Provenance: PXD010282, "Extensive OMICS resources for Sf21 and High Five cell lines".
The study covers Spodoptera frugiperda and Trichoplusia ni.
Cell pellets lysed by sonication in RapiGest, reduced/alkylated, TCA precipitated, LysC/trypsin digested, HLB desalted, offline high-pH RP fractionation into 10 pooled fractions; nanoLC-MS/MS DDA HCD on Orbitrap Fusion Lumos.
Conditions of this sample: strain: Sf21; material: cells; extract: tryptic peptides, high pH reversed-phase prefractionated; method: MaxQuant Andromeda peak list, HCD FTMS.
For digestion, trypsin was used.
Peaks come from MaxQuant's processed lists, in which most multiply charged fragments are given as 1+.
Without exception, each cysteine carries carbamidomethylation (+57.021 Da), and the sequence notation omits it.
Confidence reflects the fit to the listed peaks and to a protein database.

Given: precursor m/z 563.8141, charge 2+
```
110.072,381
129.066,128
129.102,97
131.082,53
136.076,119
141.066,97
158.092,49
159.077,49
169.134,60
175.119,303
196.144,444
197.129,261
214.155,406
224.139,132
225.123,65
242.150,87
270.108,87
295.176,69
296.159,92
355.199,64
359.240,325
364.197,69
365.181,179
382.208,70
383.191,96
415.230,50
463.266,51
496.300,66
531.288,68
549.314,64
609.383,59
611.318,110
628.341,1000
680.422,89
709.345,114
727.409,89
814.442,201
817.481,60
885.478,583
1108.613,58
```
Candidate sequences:
- QIASVPGDLAR [confident]
Modified residues: none
Precursor error: -0.5 ppm
Explained intensity: 69%
Cleavages seen: 7 of 10
Taxon: Spodoptera frugiperda
Neutral mass: 1125.614 Da
Stretches of unproven order: Q1-I2, G7-D8, L9-A10
Annotation: 628.341 -> y6, 885.478 -> y9, 214.155 -> a2, 359.240 -> y3, 175.119 -> y1, 197.129 -> int(VP), 814.442 -> y8, 224.139 -> b2-H2O, 611.318 -> y6-NH3, 141.066 -> int(AS-H2O), 383.191 -> b4-NH3, 296.159 -> b3-NH3, 727.409 -> y7, 242.150 -> b2, 270.108 -> int(PGD), 382.208 -> b4-H2O, 295.176 -> b3-H2O, 531.288 -> y5, 225.123 -> b2-NH3, 355.199 -> int(ASVP), 169.134 -> int(VP-CO), 131.082 -> int(AS-CO), 158.092 -> y1-NH3, 159.077 -> int(AS)